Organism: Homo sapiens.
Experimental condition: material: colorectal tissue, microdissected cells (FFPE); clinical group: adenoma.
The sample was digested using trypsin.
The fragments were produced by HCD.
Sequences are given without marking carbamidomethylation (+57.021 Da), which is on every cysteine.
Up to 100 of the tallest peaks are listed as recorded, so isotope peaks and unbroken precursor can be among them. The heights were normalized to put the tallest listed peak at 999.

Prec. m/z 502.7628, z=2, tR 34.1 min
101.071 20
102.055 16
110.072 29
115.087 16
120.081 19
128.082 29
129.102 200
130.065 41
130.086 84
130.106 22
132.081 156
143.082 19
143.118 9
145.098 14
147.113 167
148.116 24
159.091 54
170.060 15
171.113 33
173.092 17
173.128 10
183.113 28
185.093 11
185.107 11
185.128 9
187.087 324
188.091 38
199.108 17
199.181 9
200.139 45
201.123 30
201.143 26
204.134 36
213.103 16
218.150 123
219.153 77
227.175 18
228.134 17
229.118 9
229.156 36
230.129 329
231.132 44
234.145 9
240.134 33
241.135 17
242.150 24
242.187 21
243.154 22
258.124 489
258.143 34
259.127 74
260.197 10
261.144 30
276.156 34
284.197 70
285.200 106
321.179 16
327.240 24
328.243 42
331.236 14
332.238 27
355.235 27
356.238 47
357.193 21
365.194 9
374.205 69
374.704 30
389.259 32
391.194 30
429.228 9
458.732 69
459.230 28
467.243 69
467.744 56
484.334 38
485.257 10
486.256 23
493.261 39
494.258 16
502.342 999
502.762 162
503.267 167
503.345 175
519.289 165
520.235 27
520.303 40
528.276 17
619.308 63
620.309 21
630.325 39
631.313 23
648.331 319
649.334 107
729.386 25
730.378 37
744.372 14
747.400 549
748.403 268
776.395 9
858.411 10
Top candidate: AWVESREK, confident, 99%
Precursor error: +2.3 ppm | Explained intensity: 53% | Backbone bonds with an ion: 6 of 7 | Source protein: Calcyclin-binding protein (CACYBP, Q9HB71) | Location: 213-220 | Taxon: Homo sapiens | Measured neutral mass: 1003.511 Da | Stretches of unproven order: S5-R6
Labelled peaks:
y6: 747.40
b2: 258.12
a2: 230.13
y5: 648.33
y6 iso1: 748.40
y1-H2O: 129.10
y1: 147.11
p^2+ iso1: 503.27
y4: 519.29
p^2+: 502.76
y5 iso1: 649.33
y1-NH3: 130.09
b2 iso1: 259.13
y6^2+: 374.21
y7-NH3^2+: 458.73
y7^2+: 467.24
y7^2+ iso1: 467.74
imm. W: 159.09
a2 iso1: 231.13
y5-H2O: 630.33
y6-NH3: 730.38
y2: 276.16
y2-H2O: 258.14
y6^2+ iso1: 374.70
internal VE-CO: 201.12
y7-NH3^2+ iso1: 459.23
y6-H2O: 729.39
y1 iso1: 148.12
y1-H2O iso1: 130.11
b3: 357.19
imm. E: 102.06
b7: 858.41
internal VE: 229.12